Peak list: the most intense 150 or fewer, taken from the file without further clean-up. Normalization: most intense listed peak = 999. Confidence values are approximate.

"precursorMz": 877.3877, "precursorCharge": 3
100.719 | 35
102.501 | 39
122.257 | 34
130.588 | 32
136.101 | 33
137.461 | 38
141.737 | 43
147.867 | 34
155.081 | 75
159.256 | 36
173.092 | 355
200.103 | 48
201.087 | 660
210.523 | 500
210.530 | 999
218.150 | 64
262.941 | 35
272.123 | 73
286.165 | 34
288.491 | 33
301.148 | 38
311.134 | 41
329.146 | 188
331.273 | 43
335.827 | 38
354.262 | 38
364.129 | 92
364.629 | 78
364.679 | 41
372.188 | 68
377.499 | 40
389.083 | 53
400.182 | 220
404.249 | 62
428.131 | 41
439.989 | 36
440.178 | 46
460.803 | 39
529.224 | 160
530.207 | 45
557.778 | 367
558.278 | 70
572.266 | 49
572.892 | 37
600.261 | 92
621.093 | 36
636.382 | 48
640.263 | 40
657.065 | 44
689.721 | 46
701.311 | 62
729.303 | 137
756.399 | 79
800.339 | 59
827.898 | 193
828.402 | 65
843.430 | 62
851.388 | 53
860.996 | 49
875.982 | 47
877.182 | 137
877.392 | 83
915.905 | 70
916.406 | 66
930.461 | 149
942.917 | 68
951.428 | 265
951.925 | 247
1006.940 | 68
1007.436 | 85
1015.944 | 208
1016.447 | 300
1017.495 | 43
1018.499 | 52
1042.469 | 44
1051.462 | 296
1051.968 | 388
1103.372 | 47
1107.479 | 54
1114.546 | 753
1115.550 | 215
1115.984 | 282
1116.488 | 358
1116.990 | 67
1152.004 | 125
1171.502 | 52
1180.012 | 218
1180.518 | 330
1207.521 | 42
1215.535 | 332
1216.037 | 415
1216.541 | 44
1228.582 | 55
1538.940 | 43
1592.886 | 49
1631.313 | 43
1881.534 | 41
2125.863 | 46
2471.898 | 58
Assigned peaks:
  218.150 y2
  404.249 y4
  756.399 y8
  843.430 y9
  930.461 y10
  1017.495 y11
  1114.546 y12
  557.778 y12++
  1228.582 y13
  851.388 y17++
  915.905 y18++
  951.428 y19++
  1015.944 y20++
  1051.462 y21++
  1115.984 y22++
  1180.012 y24++
  1215.535 y25++
  201.087 b2
  272.123 b3
  329.146 b4
  400.182 b5
  529.224 b6
  600.261 b7
  729.303 b8
  800.339 b9
  942.917 y19-NH3++
  1006.940 y20-H2O++
  1042.469 y21-H2O++
  1107.479 y22-NH3++
  1171.502 y24-NH3++
  311.134 b4-H2O
  173.092 a2
  301.148 a4
  372.188 a5
  572.266 a7
  701.311 a8
  200.103 int. AGA
  558.278 y12++ isotope
  916.406 y18++ isotope
  951.925 y19++ isotope
  1007.436 y20-H2O++ isotope
  1016.447 y20++ isotope
  1018.499 y11 isotope
  1051.968 y21++ isotope
  1115.550 y12 isotope
  1116.488 y22++ isotope
  1116.990 y22++ 2nd isotope
  1180.518 y24++ isotope
  1216.037 y25++ isotope
  1216.541 y25++ 2nd isotope
ID: AEAGAEAEAEEENTNPSSSGSAHSVAK
Confidence: 99%
PTMs: none; Calculated mass: 2629.1376 Da; Intensity explained: 68%; From protein: Homeobox protein Hox-C11 (HOXC11, O43248); Location: 193-219; Protein's organism: Homo sapiens

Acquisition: The origin of the sample is Homo sapiens. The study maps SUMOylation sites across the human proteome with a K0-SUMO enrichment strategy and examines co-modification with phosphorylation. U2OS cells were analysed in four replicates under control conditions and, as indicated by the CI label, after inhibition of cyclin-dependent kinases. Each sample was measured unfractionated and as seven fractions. The sample: strain: U2OS; material: cells; extract: SUMO-modified peptides enriched; method: Q Exactive HF, fractionated; fraction: fraction 0. The proteins were cleaved with trypsin. Fragmentation: HCD.